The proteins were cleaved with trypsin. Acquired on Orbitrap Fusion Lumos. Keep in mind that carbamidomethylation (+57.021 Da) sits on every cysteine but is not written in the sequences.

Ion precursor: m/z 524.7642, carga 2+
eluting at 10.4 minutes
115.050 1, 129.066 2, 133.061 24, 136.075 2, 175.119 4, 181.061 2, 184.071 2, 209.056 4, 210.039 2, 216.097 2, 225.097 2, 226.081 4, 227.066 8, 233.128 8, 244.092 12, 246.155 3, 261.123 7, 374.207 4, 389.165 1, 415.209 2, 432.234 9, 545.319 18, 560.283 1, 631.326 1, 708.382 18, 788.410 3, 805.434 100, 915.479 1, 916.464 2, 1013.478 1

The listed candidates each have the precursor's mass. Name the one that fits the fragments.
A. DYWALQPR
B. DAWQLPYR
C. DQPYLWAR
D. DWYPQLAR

Answer: C (DQPYLWAR).

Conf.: 0.99
Annotation: 805.434 = y6, 545.319 = y4, 708.382 = y5, 244.092 = b2, 432.234 = y3, 227.066 = b2-NH3, 233.128 = internal PY-CO, 261.123 = internal PY, 175.119 = y1, 374.207 = internal PYL, 226.081 = b2-H2O, 788.410 = y6-NH3, 246.155 = y2, 415.209 = y3-NH3, 216.097 = a2, 136.075 = Y immonium, 916.464 = y7-NH3, 560.283 = internal PYLW, 631.326 = internal PYLWA